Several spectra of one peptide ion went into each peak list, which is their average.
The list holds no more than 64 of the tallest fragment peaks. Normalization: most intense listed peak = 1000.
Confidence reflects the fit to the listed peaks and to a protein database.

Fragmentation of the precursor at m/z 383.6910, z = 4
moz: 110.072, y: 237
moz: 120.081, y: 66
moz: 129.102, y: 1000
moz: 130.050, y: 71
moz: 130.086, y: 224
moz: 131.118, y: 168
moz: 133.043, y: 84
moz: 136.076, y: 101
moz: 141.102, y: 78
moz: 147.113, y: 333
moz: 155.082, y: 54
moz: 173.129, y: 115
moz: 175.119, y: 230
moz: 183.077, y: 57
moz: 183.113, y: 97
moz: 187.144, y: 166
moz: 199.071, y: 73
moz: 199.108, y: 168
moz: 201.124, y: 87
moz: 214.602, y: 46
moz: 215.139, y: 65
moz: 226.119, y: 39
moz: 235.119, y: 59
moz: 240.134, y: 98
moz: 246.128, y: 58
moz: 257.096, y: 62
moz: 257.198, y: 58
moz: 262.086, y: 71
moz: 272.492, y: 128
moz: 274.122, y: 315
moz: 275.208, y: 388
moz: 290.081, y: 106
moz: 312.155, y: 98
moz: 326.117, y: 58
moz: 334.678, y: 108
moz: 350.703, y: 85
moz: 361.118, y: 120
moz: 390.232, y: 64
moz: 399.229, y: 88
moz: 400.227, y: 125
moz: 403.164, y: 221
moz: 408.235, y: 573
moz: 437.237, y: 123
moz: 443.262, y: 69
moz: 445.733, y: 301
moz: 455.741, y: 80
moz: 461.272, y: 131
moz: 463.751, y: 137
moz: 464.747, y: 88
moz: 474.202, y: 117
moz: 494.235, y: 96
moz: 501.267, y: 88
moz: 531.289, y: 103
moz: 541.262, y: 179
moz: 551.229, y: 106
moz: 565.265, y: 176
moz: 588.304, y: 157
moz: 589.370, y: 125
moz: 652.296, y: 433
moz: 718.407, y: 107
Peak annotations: 147.113 is y1, 275.208 is y2, 390.232 is y3, 461.272 is y4, 589.370 is y5, 718.407 is y6, 408.235 is y7^2, 272.492 is y7^3, 274.122 is b2, 403.164 is b3, 474.202 is b4, 129.102 is y1-18, 130.086 is y1-17, 257.198 is y2-18, 443.262 is y4-18, 350.703 is y6-18^2, 399.229 is y7-18^2, 463.751 is y8-18^2, 246.128 is a2, 361.118 is int C[+57.0215]EA, 541.262 is int PEKAD, 133.043 is immonium C(cam)
Top hit: LC[+57.0215]EANEPEKADKK, 0.99
Mods: carbamidomethylation on C2
Molecular formula: C63H106N18O24S
Calculated mass: 1530.7348 Da
Share of listed intensity explained: 51%
Protein's organism: Escherichia coli
Order not shown by the fragments: L1-C2, N5-E6

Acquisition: The origin of the sample is Escherichia coli. The data were collected using HCD fragmentation.